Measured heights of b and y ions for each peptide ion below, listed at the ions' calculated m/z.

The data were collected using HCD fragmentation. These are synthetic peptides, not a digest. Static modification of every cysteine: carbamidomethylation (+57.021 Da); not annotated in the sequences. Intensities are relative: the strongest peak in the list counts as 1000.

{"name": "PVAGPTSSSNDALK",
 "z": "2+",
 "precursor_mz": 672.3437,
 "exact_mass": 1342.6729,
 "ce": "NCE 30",
 "mzs": [1147.5590, 197.1284, 1076.5219, 1019.5004, 268.1656, 510.2538, 325.1870, 821.4000, 147.1128, 734.3679, 922.4476, 574.2831, 538.7646, 1246.6273, 331.2340, 647.3359, 260.1969, 1013.4534, 1084.4906, 623.8173, 523.2875, 560.3038, 1197.5746, 610.3195, 446.2609, 697.3515],
 "intensities": [1000, 742, 552, 445, 404, 238, 222, 180, 140, 131, 99, 96, 91, 87, 85, 73, 70, 67, 47, 42, 31, 29, 26, 25, 22, 8],
 "label": ["y12", "b2", "y11", "y10", "b3", "y10^2", "b4", "y8", "y1", "y7", "y9", "y12^2", "y11^2", "y13", "y3", "y6", "y2", "b11", "b12", "y13^2", "b6", "y5", "b13", "b7", "y4", "b8"]}

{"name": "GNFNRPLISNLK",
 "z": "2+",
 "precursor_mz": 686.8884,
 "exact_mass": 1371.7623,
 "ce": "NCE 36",
 "mzs": [1113.5800, 147.1128, 912.5050, 799.4210, 260.1969, 589.2841, 999.5370, 461.2718, 172.0717, 1226.6641, 784.4927, 374.2398, 456.7561, 400.2141, 500.2722, 601.3562, 574.3559, 1054.6367, 1201.7052, 319.1401],
 "intensities": [1000, 789, 458, 441, 417, 387, 377, 317, 190, 172, 132, 107, 90, 51, 49, 48, 45, 44, 40, 30],
 "label": ["b10", "y1", "b8", "b7", "y2", "b5", "b9", "y4", "b2", "b11", "y7", "y3", "b8^2", "b7^2", "b9^2", "y10^2", "y5", "y9", "y10", "b3"]}

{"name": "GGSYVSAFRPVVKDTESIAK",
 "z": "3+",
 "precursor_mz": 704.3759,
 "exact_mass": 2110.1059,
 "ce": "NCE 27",
 "mzs": [824.4568, 873.9911, 780.9409, 745.4223, 955.5227, 365.1456, 464.2140, 648.3563, 671.8881, 763.3832, 147.1128, 202.0822, 218.1499, 891.4782, 925.4526, 1186.6677, 999.0388, 418.2660, 1220.6422, 990.5466, 593.8375, 947.4889, 551.2460, 622.2831, 331.2340, 983.0074, 495.7769, 1121.5739, 463.2299, 115.0502],
 "intensities": [1000, 469, 168, 110, 102, 89, 70, 65, 53, 51, 44, 41, 36, 33, 26, 24, 24, 21, 19, 19, 18, 15, 13, 13, 12, 10, 10, 10, 8, 4],
 "label": ["y15^2", "y16^2", "y14^2", "y13^2", "y17^2", "b4", "b5", "y6", "y12^2", "y7", "y1", "b3", "y2", "y8", "b9", "y11", "y18^2", "y4", "b12", "y9", "y11^2", "b18^2", "b6", "b7", "y3", "b19^2", "y9^2", "b11", "b9^2", "b2"]}

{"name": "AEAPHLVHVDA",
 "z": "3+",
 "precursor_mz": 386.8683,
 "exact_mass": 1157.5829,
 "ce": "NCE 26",
 "mzs": [444.2403, 395.7140, 479.7589, 201.0870, 535.2749, 544.2802, 205.0819, 653.3617, 790.4206, 441.2092, 887.4734, 540.2776, 304.1503, 428.2272, 718.3882],
 "intensities": [1000, 814, 507, 467, 387, 309, 287, 223, 220, 183, 141, 112, 94, 71, 48],
 "label": ["y8^2", "y7^2", "y9^2", "b2", "b10^2", "y10^2", "y2", "y6", "y7", "y4", "y8", "y5", "y3", "b8^2", "b7"]}

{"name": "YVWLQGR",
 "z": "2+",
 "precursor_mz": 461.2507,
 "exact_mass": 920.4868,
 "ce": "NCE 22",
 "mzs": [659.3624, 263.1390, 473.2831, 330.1848, 360.1990, 449.2183, 758.4308, 232.1404, 379.7190, 562.3024, 175.1190, 690.3610],
 "intensities": [1000, 280, 179, 162, 111, 54, 48, 30, 21, 14, 7, 3],
 "label": ["y5", "b2", "y4", "y5^2", "y3", "b3", "y6", "y2", "y6^2", "b4", "y1", "b5"]}

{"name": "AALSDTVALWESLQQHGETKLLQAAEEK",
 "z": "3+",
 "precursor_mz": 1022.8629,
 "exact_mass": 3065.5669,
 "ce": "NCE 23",
 "mzs": [1205.1240, 1113.0635, 1020.0238, 1169.6055, 955.5025, 256.1656, 729.3777, 1406.2115, 1254.6583, 658.3406, 559.2722, 343.1976, 842.4618, 143.0815, 1305.1821, 855.4445, 458.2245, 1362.6956, 727.3859, 547.2722, 1196.6290, 675.3308, 788.4149, 911.9865, 276.1554, 1157.5837, 630.3457, 658.8564, 476.2351, 791.4152, 1028.5411, 1130.6416, 901.4989, 147.1128, 1316.7056, 405.1980, 1453.7645, 1019.4974, 1460.7380, 1462.7537, 1296.1769, 565.8244],
 "intensities": [1000, 905, 507, 496, 391, 359, 300, 262, 257, 247, 204, 196, 195, 179, 171, 161, 148, 107, 103, 92, 91, 79, 77, 73, 72, 71, 68, 67, 67, 66, 62, 54, 52, 41, 38, 35, 35, 34, 31, 29, 27, 26],
 "label": ["y21^2", "y19^2", "y18^2", "y20^2", "y17^2", "b3", "b8", "y25^2", "y22^2", "b7", "b6", "b4", "b9", "b2", "y23^2", "y15^2", "b5", "y24^2", "y13^2", "y5", "b22^2", "y6", "y7", "y16^2", "y2", "b11", "y11^2", "y12^2", "y4", "y14^2", "b10", "y10", "y8", "y1", "y12", "y3", "y13", "b19^2", "b27^2", "y26^2", "b24^2", "y10^2"]}

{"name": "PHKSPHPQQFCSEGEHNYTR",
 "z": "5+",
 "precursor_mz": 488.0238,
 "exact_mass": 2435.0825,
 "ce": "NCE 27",
 "mzs": [546.7389, 519.2674, 592.8016, 438.7016, 626.7542, 503.2229, 455.2381, 553.2729, 235.1190, 345.6695, 690.3318, 876.3959, 346.5140, 342.6824, 684.3576, 418.1719, 672.8170, 700.2884, 175.1190, 450.2459, 410.1908, 276.1666, 395.5368, 364.8283, 819.3744, 363.2139, 303.8279],
 "intensities": [1000, 770, 445, 422, 325, 182, 158, 151, 145, 139, 110, 96, 84, 62, 49, 42, 39, 39, 31, 28, 28, 26, 20, 18, 17, 16, 15],
 "label": ["y9^2", "b9^2", "b10^2", "y7^2", "y10^2", "y8^2", "b8^2", "y4", "b2", "y5^2", "y5", "y7", "b9^3", "b6^2", "b6", "y10^3", "b11^2", "y11^2", "y1", "b4", "y6^2", "y2", "b10^3", "y9^3", "y6", "b3", "b8^3"]}

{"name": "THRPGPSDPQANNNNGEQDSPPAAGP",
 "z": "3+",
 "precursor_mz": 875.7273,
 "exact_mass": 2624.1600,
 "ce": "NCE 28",
 "mzs": [173.0921, 116.0706, 1058.9550, 848.4009, 509.2718, 1227.0449, 1191.5264, 395.2150, 1255.5557, 244.1292, 1015.4390, 1107.4813, 412.2191, 893.8962, 537.2598, 957.9255, 572.7783, 1073.5123, 239.1139, 424.7041, 1156.0078, 629.7998, 800.8642, 549.2892, 743.8427, 829.3749],
 "intensities": [1000, 869, 486, 473, 283, 272, 238, 199, 157, 153, 127, 126, 117, 96, 64, 61, 60, 52, 51, 50, 48, 39, 34, 33, 26, 24],
 "label": ["y2", "y1", "b20^2", "b8", "y6", "b24^2", "b23^2", "b3", "b25^2", "y3", "b19^2", "b21^2", "y5", "b17^2", "b10^2", "b18^2", "b11^2", "b10", "b2", "b8^2", "b22^2", "b12^2", "b15^2", "b5", "b14^2", "b16^2"]}